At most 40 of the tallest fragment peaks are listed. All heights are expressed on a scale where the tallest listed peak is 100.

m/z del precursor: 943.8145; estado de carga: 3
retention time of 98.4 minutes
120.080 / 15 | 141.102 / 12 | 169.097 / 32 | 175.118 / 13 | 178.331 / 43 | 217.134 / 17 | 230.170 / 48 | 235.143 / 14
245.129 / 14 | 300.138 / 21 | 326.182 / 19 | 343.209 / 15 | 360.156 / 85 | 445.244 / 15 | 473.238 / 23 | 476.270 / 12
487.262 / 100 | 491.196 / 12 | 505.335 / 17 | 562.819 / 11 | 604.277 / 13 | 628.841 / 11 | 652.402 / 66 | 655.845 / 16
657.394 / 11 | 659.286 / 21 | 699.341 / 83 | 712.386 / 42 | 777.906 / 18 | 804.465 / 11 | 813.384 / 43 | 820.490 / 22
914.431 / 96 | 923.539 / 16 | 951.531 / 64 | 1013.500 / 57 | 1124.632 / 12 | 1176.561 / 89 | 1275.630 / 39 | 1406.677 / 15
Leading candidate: FFK[TMT6plex]PAMPFDLMVYVTNPDGSPAR
Reliability: near certain, 98%
Alternative assignments: none
PTMs: a TMT 6/10/11-plex tag on K3
Mass error: -0.6 ppm
Backbone bonds with an ion: 14 of 22
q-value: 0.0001
Protein match: Complement C3 (C3, Q2UVX4)
Species: Bos taurus
Residues whose order the peaks leave open: F1-K3, P4-A5, P7-D9, P17-D18, G19-S20, P21-A22
Assigned peaks: 120.08 immonium F | 141.10 int. PA-CO | 169.10 int. PA | 175.12 y1 | 217.13 int. PF-CO | 230.17 intact tag | 245.13 int. PF | 300.14 int. PAM | 326.18 y3-NH3 | 343.21 y3 | 360.16 int. PFD | 473.24 int. PFDL | 476.27 b6^2 | 487.26 y5 | 491.20 int. MPFD | 505.34 int. FK[TMT6plex] | 604.28 int. PFDLM | 652.40 b3 | 655.85 b9^2 | 657.39 int. K[TMT6plex]PAM | 659.29 int. PAMPFD | 699.34 y7 | 712.39 b10^2 | 777.91 b11^2 | 813.38 y8 | 820.49 b5 | 914.43 y9 | 923.54 a6 | 951.53 b6 | 1013.50 y10 | 1176.56 y11 | 1275.63 y12 | 1406.68 y13

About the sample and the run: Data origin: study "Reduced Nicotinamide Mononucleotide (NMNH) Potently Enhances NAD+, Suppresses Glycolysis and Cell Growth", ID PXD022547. Source organism: Homo sapiens. Experimental condition: material: cultured cells. The digest was prepared with trypsin. The mass spectrometer used was Orbitrap Fusion Lumos, with HCD as the fragmentation method.